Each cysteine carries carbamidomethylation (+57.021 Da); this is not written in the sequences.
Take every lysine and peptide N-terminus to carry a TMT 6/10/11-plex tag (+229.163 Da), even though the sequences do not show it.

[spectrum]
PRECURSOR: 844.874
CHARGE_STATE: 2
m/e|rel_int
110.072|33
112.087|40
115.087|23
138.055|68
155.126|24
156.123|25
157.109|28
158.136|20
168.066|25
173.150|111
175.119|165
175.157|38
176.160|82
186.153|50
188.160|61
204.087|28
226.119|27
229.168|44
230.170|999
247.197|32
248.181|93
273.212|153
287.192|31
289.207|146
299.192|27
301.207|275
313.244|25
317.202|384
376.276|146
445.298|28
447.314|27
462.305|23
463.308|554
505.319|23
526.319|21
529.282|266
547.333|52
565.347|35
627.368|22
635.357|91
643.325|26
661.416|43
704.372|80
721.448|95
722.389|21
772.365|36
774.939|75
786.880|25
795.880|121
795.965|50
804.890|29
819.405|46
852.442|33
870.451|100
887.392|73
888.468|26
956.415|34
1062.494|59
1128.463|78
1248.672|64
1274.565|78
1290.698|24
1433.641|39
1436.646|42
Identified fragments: {"376.276": "y1", "463.308": "y2", "635.357": "y4", "317.202": "b1", "529.282": "b3", "643.325": "b4", "772.365": "b5", "887.392": "b6", "445.298": "y2-H2O", "704.372": "y5-H3PO4", "819.405": "y6-H3PO4", "1062.494": "y8-H3PO4", "1274.565": "y10-H3PO4", "956.415": "b7-H3PO4", "1128.463": "b9-H3PO4", "289.207": "a1", "795.880": "prec-H3PO4 2+", "230.170": "cleaved tag"}
First choice: SPDNEDS(+79.97)GDSK (confidence 99%)
Modifications: phosphorylation on S7 | Elemental formula: C59[13C]8H108N15[15N]2O31P | Explained intensity: 58% | Cleavages seen: 8 of 10 | Precursor neutral mass: 1687.733 Da | Order not shown by the fragments: P2-D3, G8-D9

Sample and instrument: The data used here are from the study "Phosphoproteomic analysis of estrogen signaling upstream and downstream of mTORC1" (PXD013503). The specimen is from Homo sapiens. Cells digested with trypsin, TMT-labelled, phosphopeptide-enriched and fractionated; LC-MS/MS on a Q Exactive. Conditions of this sample: strain: MCF-7; material: cells; mixed conditions: estrogen; estrogen plus rapamycin. The instrument used was Q Exactive.